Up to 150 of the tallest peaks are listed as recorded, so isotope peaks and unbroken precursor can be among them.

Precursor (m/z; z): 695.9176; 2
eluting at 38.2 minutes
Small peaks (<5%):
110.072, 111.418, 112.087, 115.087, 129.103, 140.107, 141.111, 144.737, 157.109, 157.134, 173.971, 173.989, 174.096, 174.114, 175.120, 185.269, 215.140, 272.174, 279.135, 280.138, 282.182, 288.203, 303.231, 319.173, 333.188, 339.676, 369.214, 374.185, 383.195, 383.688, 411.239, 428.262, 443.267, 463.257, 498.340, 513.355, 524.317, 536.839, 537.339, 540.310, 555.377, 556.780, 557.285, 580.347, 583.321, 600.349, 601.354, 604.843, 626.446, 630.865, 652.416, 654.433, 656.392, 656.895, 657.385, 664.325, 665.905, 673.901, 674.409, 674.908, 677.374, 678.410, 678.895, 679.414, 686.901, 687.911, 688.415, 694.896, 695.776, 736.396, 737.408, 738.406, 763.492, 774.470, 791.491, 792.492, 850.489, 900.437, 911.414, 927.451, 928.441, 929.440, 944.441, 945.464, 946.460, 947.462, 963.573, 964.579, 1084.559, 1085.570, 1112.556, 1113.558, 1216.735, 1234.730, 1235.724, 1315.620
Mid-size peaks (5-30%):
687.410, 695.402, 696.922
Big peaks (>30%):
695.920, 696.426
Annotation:
| m/z | ion |
|---|---|
| 110.072 | immonium H |
| 112.087 | immonium R-NH3 |
| 157.109 | y1-H2O |
| 175.120 | y1 |
| 215.140 | b2 |
| 319.173 | y3 |
| 369.214 | PK(+56.03)S internal |
| 411.239 | b4-NH3 |
| 428.262 | b4 |
| 524.317 | b5-NH3 |
| 536.839 | b9^2 |
| 537.339 | b9^2+i |
| 580.347 | b10^2 |
| 583.321 | y5-NH3 |
| 600.349 | y5 |
| 601.354 | y5+i |
| 630.865 | y11-NH3^2 |
| 654.433 | b6 |
| 687.410 | precursor-NH3^2 |
| 687.911 | precursor-NH3^2+i |
| 688.415 | precursor-NH3^2+2i |
| 695.920 | precursor^2 |
| 696.426 | precursor^2+i |
| 696.922 | precursor^2+2i |
| 737.408 | y6 |
| 738.406 | y6+i |
| 763.492 | a7 |
| 774.470 | b7-NH3 |
| 791.491 | b7 |
| 792.492 | b7+i |
| 850.489 | y7 |
| 963.573 | y8 |
| 964.579 | y8+i |
First choice: ITGRLIHPK(+56.03)SGR - 90%
PTMs: propionylation on K9 | Calculated monoisotopic mass: 1389.8205 Da | Share of listed intensity explained: 76% | Backbone bonds with an ion: 8 of 11 | Source protein: Adenylate kinase 2, mitochondrial (AK2, P54819) | Location: 139-150 | Species: Homo sapiens | Precursor neutral mass: 1389.821 Da

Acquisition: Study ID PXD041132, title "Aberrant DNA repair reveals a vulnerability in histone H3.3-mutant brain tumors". Sample: Homo sapiens. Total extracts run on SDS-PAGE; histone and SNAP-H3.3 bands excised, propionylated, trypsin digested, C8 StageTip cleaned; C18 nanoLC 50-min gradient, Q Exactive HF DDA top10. Enzyme: trypsin. For these measurements the instrument was Q Exactive HF and fragmentation was done by HCD.